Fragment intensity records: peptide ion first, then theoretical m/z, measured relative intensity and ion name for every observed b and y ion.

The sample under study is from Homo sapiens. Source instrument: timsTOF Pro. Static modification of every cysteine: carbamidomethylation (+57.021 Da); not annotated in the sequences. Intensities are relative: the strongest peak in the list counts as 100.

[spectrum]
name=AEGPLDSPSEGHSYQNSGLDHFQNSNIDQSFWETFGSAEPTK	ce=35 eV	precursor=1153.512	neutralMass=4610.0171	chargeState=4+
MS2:
345.213 [100] y3; 469.235 [69] y9^2; 474.256 [96] y4
626.796 [78] y11^2; 632.325 [41] y6; 670.304 [41] b7
689.346 [83] y7; 836.415 [42] y8; 878.874 [100] b17^2
937.463 [60] y9; 1066.505 [10] y10; 1252.584 [27] y11
1606.693 [48] b30^2

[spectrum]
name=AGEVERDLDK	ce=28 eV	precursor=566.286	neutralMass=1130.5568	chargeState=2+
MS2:
258.108 [50] b3; 262.140 [47] y2; 357.177 [61] b4
375.224 [94] y3; 486.219 [41] b5; 490.251 [48] y4
642.321 [44] b6; 646.352 [49] y5; 757.348 [100] b7
775.394 [95] y6; 870.432 [73] b8; 874.463 [66] y7
985.458 [35] b9; 1003.505 [11] y8; 1060.527 [40] y9

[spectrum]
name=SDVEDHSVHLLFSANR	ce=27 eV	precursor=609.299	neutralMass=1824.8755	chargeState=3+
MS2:
447.231 [69] y4; 479.267 [100] y8^2; 503.715 [84] b9^2
528.801 [42] y9^2; 560.257 [62] b10^2; 572.317 [45] y10^2
594.299 [13] y5; 616.799 [65] b11^2; 640.847 [97] y11^2
690.333 [46] b12^2; 707.383 [46] y6; 762.881 [63] y13^2
770.295 [51] b7; 812.416 [90] y14^2; 820.468 [48] y7
869.364 [34] b8; 869.929 [31] y15^2; 1006.422 [15] b9
1143.627 [22] y10

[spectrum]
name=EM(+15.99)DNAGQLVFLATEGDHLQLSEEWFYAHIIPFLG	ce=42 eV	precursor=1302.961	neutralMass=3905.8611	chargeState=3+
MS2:
433.245 [54] y4; 577.192 [55] b5; 974.425 [13] b9
1030.572 [66] y9; 1305.614 [13] b12; 1467.229 [100] y25^2

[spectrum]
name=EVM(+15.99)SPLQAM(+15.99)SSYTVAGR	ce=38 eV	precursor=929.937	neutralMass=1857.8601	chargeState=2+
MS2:
376.154 [54] b3; 402.246 [50] y4; 463.186 [62] b4
503.294 [100] y5; 801.381 [24] b7; 840.421 [41] y8
1058.494 [47] y10

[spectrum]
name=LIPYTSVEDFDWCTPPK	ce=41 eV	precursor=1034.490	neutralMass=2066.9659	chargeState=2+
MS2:
227.175 [93] b2; 324.228 [87] b3; 341.218 [53] y3
442.266 [94] y4; 588.339 [77] b5; 602.297 [36] y5
675.371 [7] b6; 903.403 [41] y7; 903.482 [100] b8
1050.471 [65] y8; 1294.541 [50] y10

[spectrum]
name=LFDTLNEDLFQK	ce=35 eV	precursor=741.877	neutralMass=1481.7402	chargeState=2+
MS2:
261.160 [68] b2; 275.171 [76] y2; 376.187 [54] b3
422.240 [63] y3; 477.234 [50] b4; 650.351 [35] y5
779.393 [55] y6; 893.436 [99] y7; 1006.520 [100] y8
1061.515 [35] b9; 1107.568 [48] y9; 1222.595 [22] y10

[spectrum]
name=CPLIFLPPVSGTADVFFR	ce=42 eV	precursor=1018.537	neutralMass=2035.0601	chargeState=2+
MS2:
371.175 [92] b3; 484.259 [87] b4; 568.324 [45] y4
631.327 [100] b5; 744.411 [43] b6; 841.464 [40] b7
1292.663 [12] y12

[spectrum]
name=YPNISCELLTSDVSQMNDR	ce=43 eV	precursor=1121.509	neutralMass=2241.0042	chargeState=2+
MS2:
575.282 [100] b5; 735.313 [46] b6; 750.320 [60] y6
977.440 [77] b8; 1090.524 [35] b9; 1152.495 [36] y10

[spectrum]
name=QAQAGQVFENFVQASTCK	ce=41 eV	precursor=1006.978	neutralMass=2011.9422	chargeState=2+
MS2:
328.162 [100] b3; 399.199 [36] b4; 408.191 [28] y3
456.220 [30] b5; 495.223 [23] y4; 566.260 [40] y5
584.279 [38] b6; 683.347 [37] b7; 694.319 [36] y6
793.387 [24] y7; 830.416 [42] b8; 940.456 [40] y8
959.458 [15] b9; 1054.499 [10] y9; 1183.541 [10] y10
1319.638 [15] b12; 1330.610 [12] y11

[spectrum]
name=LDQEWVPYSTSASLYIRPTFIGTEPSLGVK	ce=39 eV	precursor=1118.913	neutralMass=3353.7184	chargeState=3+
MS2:
303.203 [80] y3; 357.177 [100] b3; 486.219 [38] b4
672.299 [79] b5; 673.372 [46] y13^2; 751.422 [39] y14^2
771.367 [70] b6; 889.496 [75] y16^2; 989.554 [51] y18^2
1005.502 [45] b17^2; 1031.483 [25] b8; 1119.112 [79] y21^2
1292.687 [56] y24^2; 1342.221 [40] y25^2

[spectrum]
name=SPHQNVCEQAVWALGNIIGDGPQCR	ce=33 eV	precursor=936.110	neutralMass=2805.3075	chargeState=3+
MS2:
335.150 [56] y2; 450.210 [48] b4; 451.711 [40] y8^2
540.730 [73] b9^2; 560.261 [13] y4; 565.275 [22] y10^2
617.282 [41] y5; 625.783 [32] b11^2; 650.327 [55] y12^2
685.846 [49] y13^2; 718.822 [48] b12^2; 732.309 [39] y6
754.341 [54] b13^2; 778.886 [54] y14^2; 789.331 [100] y7
810.883 [59] b14^2; 823.352 [23] b7; 839.394 [28] b15^2
896.415 [62] b16^2; 902.415 [63] y8; 952.394 [15] b8
952.957 [31] b17^2; 1009.499 [58] b18^2; 1015.499 [47] y9
1038.010 [16] b19^2; 1080.453 [12] b9; 1095.523 [58] b20^2
1124.034 [75] b21^2; 1129.542 [22] y10; 1151.490 [25] b10
1186.563 [49] y11; 1236.590 [38] b23^2; 1250.558 [40] b11
1299.647 [20] y12; 1370.685 [13] y13